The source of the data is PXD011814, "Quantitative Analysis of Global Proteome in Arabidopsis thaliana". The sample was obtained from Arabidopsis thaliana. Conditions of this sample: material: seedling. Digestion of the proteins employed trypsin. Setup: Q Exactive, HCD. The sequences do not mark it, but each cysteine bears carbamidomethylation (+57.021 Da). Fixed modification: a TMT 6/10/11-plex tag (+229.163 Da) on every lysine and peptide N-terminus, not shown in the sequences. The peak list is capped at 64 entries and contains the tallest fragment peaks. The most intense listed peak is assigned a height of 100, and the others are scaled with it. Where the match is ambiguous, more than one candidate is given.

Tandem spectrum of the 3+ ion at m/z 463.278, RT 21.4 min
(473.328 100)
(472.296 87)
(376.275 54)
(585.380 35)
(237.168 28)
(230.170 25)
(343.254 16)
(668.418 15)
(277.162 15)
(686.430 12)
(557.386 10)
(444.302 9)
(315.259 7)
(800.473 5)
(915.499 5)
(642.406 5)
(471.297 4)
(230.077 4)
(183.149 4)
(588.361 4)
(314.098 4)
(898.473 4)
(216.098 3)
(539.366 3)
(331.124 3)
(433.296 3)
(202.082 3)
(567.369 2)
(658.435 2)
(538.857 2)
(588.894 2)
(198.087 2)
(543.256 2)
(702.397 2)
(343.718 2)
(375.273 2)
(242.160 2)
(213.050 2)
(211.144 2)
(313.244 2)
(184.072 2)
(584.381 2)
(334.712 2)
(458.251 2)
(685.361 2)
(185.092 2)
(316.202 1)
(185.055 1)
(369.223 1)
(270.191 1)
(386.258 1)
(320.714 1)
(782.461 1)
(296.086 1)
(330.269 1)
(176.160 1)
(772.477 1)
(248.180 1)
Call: IEITNDPK
P(correct): 99%
Other possibilities: none close
Formula: C56[13C]8H108N12[15N]2O19
Explained intensity: 85%
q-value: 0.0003
Order not shown by the fragments: none
Assignments: y1 (376.275); y2 (473.328); y2^2+ (237.168); y3 (588.361); y4 (702.397); b1 (343.254); b2 (472.296); b3 (585.380); b4 (686.430); b5 (800.473); b6 (915.499); b3-H2O (567.369); b4-H2O (668.418); b5-H2O (782.461); b6-NH3 (898.473); a1 (315.259); a2 (444.302); a3 (557.386); a4 (658.435); a5 (772.477); TN-H2O internal (198.087); ND-CO internal (202.082); TN internal (216.098); ND internal (230.077); TND internal (331.124); cleaved tag (230.170)